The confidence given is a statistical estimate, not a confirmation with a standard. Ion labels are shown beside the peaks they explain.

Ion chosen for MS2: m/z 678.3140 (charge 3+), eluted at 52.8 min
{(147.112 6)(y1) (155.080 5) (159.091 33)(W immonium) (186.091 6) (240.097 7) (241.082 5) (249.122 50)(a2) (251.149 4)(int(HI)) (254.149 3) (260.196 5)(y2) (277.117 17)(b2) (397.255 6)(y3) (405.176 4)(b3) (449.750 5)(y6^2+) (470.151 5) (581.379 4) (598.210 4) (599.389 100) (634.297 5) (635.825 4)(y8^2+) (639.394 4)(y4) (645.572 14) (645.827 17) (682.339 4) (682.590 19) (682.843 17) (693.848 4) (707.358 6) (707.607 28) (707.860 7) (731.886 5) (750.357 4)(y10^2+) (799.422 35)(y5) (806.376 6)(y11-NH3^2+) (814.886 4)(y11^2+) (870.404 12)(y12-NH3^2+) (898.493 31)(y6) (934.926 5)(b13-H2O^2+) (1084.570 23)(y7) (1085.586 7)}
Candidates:
#1 FEQENDWWVC[Carbamidomethyl]K[GG]HIK: 99%
Mods: carbamidomethylation on C10 and a diglycine remnant of ubiquitin on K11 | Formula: C92H129N25O26S | Calculated mass: 2031.9261 Da | Precursor mass error: -2.9 ppm | Backbone bonds with an ion: 11 of 13 | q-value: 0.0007

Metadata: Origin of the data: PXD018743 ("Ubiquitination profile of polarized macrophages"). Organism(s): Mus musculus. The study profiles protein ubiquitination in mouse macrophages polarized by different stimuli. Macrophages treated with PBS (control), LPS (pro-inflammatory) or IL-4 (alternative stimulation) were subjected to ubiquitin-remnant (K-ε-GG) peptide enrichment and label-free LC-MS/MS, one run per condition. Experimental condition: material: macrophages; treatment: vehicle (PBS); extract: K-ε-GG ubiquitin remnant peptide enrichment. The proteins had been digested by trypsin. Spectra from Q Exactive, fragmentation method HCD.